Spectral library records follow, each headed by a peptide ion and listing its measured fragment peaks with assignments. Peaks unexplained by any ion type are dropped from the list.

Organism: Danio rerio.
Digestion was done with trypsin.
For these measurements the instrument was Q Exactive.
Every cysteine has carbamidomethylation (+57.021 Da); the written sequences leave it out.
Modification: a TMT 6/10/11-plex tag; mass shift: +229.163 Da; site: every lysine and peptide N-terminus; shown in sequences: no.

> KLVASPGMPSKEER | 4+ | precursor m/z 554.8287
102.055	4	imm. E
104.053	10	imm. M
112.087	5	imm. R-NH3
158.093	6	y1-NH3
175.119	33	y1
230.170	100	cleaved tag
242.114	6	int SPG
294.218	17	b1++
304.161	21	y2
350.760	19	b2++
400.295	19	b3++
435.813	17	b4++
470.322	6	b5-H2O++
479.329	24	b5++
487.778	8	y6++
587.429	7	b1
630.334	13	y9++
671.391	5	int PSKE
673.853	4	y10++
700.514	4	b2
709.374	4	y11++
799.577	5	b3
870.624	4	b4
957.520	8	y6-NH3
957.652	5	b5
974.547	13	y6
1259.665	7	y9
1417.730	4	y11
Estimated confidence: high

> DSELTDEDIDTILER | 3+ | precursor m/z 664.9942
102.056	26	imm. E
175.119	41	y1
199.071	7	int SE-H2O
215.139	7	int LT
217.082	32	int SE
230.170	98	cleaved tag
245.077	21	int DE
304.162	8	y2
345.197	11	b1
360.105	8	int DED
404.236	8	a2
417.247	10	y3
432.228	13	b2
533.277	29	a3
561.272	100	b3
631.379	47	y5
674.356	36	b4
746.403	39	y6
859.489	10	y7
872.425	8	b6-H2O
890.430	33	b6
1134.494	21	b8
Estimated confidence: high

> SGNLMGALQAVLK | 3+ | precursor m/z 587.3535
104.053	25	imm. M
230.170	32	cleaved tag
376.277	100	y1
488.270	30	b3
489.361	50	y2
601.351	48	b4
789.412	87	b6
860.448	89	b7
Estimated confidence: high

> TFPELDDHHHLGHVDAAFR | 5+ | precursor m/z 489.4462
110.072	100	imm. H
120.081	44	imm. F
158.093	5	y1-NH3
167.093	4	int GH-CO
175.119	16	y1
195.088	5	int GH
230.170	52	cleaved tag
275.127	5	int HH
303.224	21	a1
331.219	36	b1
368.122	5	int DDH
450.291	16	a2
460.275	6	b2-H2O
464.263	30	y4
478.287	50	b2
579.289	25	y5
678.357	18	y6
704.380	5	b4
872.439	12	y8
985.515	10	y9
Estimated confidence: high